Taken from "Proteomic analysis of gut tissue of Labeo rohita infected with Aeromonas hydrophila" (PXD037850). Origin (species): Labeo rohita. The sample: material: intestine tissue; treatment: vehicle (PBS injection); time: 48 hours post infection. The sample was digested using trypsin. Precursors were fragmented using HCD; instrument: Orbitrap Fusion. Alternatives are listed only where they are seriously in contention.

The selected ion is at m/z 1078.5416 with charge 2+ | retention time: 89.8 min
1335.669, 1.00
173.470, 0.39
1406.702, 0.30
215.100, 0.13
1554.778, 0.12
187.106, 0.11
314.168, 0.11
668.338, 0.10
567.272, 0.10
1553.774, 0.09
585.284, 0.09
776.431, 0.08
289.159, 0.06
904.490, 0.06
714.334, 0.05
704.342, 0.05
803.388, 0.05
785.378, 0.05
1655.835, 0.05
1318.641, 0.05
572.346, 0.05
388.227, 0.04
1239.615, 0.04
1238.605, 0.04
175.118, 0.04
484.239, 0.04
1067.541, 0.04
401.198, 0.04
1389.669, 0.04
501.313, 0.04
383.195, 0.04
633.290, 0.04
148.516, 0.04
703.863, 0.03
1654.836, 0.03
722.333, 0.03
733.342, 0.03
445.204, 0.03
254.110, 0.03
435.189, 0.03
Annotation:
m/z 175.118: y1+
m/z 289.159: y2+
m/z 388.227: y3+
m/z 501.313: y4+
m/z 572.346: y5+
m/z 776.431: y7+
m/z 904.490: y8+
m/z 1067.541: y9+
m/z 1238.605: y11+
m/z 1335.669: y12+
m/z 668.338: y12++
m/z 1406.702: y13+
m/z 703.863: y13++
m/z 1553.774: y14+
m/z 1654.836: y15+
m/z 215.100: b2+
m/z 314.168: b3+
m/z 401.198: b4+
m/z 1318.641: y12-NH3+
m/z 1389.669: y13-NH3+
m/z 484.239: b5-H2O+
m/z 585.284: b6-H2O+
m/z 803.388: b8-H2O+
m/z 187.106: a2+
m/z 1239.615: y11+ 13C
m/z 1554.778: y14+ 13C
m/z 1655.835: y15+ 13C
Possible sequences:
1) DVVSTTFAPGNYQGFALVNR (high)
Theoretical neutral mass: 2155.0698 Da | Intensity explained: 76% | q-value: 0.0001 | Residues whose order the peaks leave open: D1-V2, G10-N11, G14-F15